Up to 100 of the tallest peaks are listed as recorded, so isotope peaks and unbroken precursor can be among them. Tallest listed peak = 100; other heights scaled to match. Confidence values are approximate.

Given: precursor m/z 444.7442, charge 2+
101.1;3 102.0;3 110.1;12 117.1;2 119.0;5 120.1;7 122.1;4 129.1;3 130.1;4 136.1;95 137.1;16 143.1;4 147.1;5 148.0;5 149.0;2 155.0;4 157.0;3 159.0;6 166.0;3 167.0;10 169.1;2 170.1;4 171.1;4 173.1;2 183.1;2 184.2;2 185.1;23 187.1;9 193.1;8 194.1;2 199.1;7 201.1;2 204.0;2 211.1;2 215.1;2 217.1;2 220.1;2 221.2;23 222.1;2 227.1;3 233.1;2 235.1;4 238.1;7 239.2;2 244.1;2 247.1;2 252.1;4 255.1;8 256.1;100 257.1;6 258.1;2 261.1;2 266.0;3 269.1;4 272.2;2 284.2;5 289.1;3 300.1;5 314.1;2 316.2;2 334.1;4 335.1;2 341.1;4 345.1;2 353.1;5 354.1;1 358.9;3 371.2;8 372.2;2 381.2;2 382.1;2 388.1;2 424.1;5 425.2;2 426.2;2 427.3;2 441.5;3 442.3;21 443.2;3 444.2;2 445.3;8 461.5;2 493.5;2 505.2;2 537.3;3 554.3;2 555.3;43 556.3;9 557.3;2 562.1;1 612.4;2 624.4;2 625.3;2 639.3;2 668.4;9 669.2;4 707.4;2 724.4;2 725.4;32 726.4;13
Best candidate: YGILADAR(+10) - 99%
Molecular formula: C33[13C]6H63N7[15N]4O12
Theoretical neutral mass: 887.4740 Da
Precursor error: -0.2 ppm
Intensity explained: 48%
Cleavages seen: 7 of 7
Protein match: Fermitin family homolog 3 (FERMT3, Q86UX7)
Position in protein: 83-90
Measured neutral mass: 887.474 Da
Labelled peaks: y1-H2O at 167.0, y1 at 185.1, a2 at 193.1, b2 at 221.2, y2-H2O at 238.1, y2 at 256.1, b3 at 334.1, y3-H2O at 353.1, y3 at 371.2, y3 isotope at 372.2, y4 at 442.3, y4 isotope at 443.2, y5-H2O at 537.3, y5 at 555.3, y5 isotope at 556.3, y6 at 668.4, y6 isotope at 669.2, y7-H2O at 707.4, y7 at 725.4, y7 isotope at 726.4

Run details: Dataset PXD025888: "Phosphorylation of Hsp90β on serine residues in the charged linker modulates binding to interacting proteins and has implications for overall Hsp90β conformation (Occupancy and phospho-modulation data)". The sample was taken from Homo sapiens. The measurements were made on Orbitrap Fusion. MS2 resolution: low (0.5 m/z tolerance).